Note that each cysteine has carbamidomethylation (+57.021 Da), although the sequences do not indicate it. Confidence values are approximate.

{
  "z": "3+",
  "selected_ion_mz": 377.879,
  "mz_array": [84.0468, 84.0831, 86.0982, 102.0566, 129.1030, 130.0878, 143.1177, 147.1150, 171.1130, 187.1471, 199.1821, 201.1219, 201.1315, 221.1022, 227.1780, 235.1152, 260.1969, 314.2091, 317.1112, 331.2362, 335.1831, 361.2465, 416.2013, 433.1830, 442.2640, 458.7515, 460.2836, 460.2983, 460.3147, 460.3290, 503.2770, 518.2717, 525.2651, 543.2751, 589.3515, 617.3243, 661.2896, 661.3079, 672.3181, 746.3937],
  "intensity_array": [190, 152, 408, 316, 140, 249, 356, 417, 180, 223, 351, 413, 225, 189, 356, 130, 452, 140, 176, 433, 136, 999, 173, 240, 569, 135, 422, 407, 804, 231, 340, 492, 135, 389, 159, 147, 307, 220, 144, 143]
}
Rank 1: LLSNDEVTIK
Confidence in the match: 99%
Modifications: none
Elemental formula: C49H86N12O18
Theoretical neutral mass: 1130.6183 Da
Bonds covered: 7 of 9
Protein: Protein TFG (TFG, Q92734)
Position in protein: 48-57
Stretches of unproven order: N4-D5
Peak assignments:
* 147.1150 = y1 +K
* 260.1969 = y2 +I
* 361.2465 = y3 +T
* 460.3147 = y4 +V
* 589.3515 = y5 +E
* 227.1780 = b2 +LL
* 314.2091 = b3 +S
* 543.2751 = b5 +ND
* 672.3181 = b6 +E
* 129.1030 = y1-H2O
* 130.0878 = y1-NH3
* 525.2651 = b5-H2O
* 199.1821 = a2
* 317.1112 = int SND
* 86.0982 = imm(L/I)
* 102.0566 = imm(E)

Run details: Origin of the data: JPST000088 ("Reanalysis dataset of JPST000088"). Species sampled: Homo sapiens. Raw data were re-searched with three search engines and a combined score under target-decoy FDR control. Runs are repeated analyses of the same fibroblast line, with no experimental groups. Enzyme used for proteolysis: trypsin. Source instrument: TripleTOF 5600.